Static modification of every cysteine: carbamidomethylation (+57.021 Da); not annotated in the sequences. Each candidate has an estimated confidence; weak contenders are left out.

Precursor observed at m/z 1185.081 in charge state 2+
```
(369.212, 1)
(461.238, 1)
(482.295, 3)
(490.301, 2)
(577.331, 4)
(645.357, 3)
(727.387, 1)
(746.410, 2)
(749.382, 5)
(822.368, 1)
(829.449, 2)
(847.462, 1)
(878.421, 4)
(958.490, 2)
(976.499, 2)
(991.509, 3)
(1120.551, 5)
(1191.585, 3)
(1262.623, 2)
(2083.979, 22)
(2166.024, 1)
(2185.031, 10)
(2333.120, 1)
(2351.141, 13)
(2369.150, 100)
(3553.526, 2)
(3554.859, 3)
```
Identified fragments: 490.30 = y4, 577.33 = y5, 749.38 = y7, 878.42 = y8, 991.51 = y9, 1120.55 = y10, 1191.59 = y11, 1262.62 = y12, 2083.98 = y19, 2185.03 = y20, 482.30 = b5, 645.36 = b6, 746.41 = b7, 847.46 = b8, 976.50 = b9, 829.45 = b8-H2O, 958.49 = b9-H2O, 2369.15 = parent, 369.21 = int ATPV, 461.24 = int TPVY
Hits:
1. IATPVYTTEMAAELEGDSPVFK	high, 99%
Modified residues: none
Formula: C106H165N23O36S
Share of listed intensity explained: 89%
Source protein: Vitellogenin domain-containing protein (LOC110529382, A0A8C7PBK7)
Position in protein: 3323-3344
Residues whose order the peaks leave open: I1-A2, P4-V5, G16-D17, P19-K22

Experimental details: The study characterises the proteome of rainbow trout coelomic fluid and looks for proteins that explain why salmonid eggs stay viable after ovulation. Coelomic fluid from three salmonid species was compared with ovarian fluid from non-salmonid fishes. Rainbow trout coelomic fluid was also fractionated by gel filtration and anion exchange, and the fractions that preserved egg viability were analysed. Digested with trypsin. Measured on timsTOF Pro.